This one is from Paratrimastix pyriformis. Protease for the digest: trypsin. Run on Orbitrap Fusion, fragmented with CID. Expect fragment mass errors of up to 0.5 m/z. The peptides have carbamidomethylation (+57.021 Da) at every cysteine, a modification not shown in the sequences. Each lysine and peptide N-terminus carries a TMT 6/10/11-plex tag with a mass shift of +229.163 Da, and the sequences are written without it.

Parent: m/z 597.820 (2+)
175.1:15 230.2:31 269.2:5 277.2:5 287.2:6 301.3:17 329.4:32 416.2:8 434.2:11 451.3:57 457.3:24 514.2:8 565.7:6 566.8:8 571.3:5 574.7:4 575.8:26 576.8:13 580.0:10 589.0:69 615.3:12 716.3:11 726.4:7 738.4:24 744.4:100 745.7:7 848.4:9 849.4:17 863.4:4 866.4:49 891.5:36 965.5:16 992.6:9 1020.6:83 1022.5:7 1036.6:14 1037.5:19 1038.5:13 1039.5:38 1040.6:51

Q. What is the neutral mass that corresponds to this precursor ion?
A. 1193.625 Da, obtained as 2 × (m/z − 1.00728).

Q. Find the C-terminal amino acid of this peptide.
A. R, that is, arginine.

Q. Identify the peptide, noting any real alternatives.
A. VQGTEFER - secure, 99%

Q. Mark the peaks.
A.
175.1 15 y1
230.2 31 unknown
269.2 5 unknown
277.2 5 unknown
287.2 6 y2-NH3
301.3 17 a1
329.4 32 b1
416.2 8 unknown
434.2 11 unknown
451.3 57 y3
457.3 24 b2
514.2 8 b3
565.7 6 unknown
566.8 8 unknown
571.3 5 unknown
574.7 4 unknown
575.8 26 unknown
576.8 13 unknown
580.0 10 unknown
589.0 69 parent-H2O^2
615.3 12 b4
716.3 11 unknown
726.4 7 b5-H2O
738.4 24 y6
744.4 100 b5
745.7 7 unknown
848.4 9 y7-H2O
849.4 17 y7-NH3
863.4 4 unknown
866.4 49 y7
891.5 36 b6
965.5 16 unknown
992.6 9 a7
1020.6 83 b7
1022.5 7 unknown
1036.6 14 unknown
1037.5 19 unknown
1038.5 13 unknown
1039.5 38 unknown
1040.6 51 unknown

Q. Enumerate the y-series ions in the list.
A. y1, y3, y6 and y7.

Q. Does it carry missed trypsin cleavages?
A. Zero.

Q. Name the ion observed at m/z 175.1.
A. The ion y1 accounts for m/z 175.1: the last residue (R), charge 1+.

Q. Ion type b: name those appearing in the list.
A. b1, b2, b3, b4, b5, b6 and b7.